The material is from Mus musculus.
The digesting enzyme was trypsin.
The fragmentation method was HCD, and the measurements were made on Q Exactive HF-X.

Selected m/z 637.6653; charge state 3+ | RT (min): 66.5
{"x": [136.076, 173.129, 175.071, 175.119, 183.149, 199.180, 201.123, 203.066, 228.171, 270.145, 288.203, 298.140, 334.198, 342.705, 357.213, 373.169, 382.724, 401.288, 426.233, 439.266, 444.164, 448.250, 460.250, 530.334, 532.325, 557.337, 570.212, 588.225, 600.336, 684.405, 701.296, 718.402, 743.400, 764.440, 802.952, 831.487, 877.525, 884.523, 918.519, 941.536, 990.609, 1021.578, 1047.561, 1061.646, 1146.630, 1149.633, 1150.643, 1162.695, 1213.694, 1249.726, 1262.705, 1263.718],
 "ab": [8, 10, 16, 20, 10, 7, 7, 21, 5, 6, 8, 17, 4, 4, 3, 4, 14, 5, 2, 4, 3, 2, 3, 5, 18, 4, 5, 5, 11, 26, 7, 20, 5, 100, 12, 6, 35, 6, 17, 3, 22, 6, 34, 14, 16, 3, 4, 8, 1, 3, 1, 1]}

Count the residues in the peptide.
A total of 18 residues.

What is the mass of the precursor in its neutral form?
1909.974 Da; that is (m/z − 1.00728) times 3.

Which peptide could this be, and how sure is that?
DSLGSDSSTAIIPHELIR, almost certain

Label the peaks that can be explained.
173.129 (internal SL-CO) | 175.071 (a2) | 175.119 (y1) | 201.123 (internal SL) | 203.066 (b2) | 288.203 (y2) | 298.140 (b3-H2O) | 334.198 (y5^2+) | 373.169 (b4) | 382.724 (y6^2+) | 401.288 (y3) | 439.266 (y7^2+) | 530.334 (y4) | 764.440 (y6) | 877.525 (y7) | 990.609 (y8) | 1061.646 (y9) | 1162.695 (y10) | 1249.726 (y11)
Probably co-isolated: KVESLWPIFR (2+, m/z 637.87): 228.171 (b2) | 357.213 (b3) | 532.325 (y4) | 718.402 (y5) | 831.487 (y6) | 918.519 (y7) | 1047.561 (y8) | 1146.630 (y9)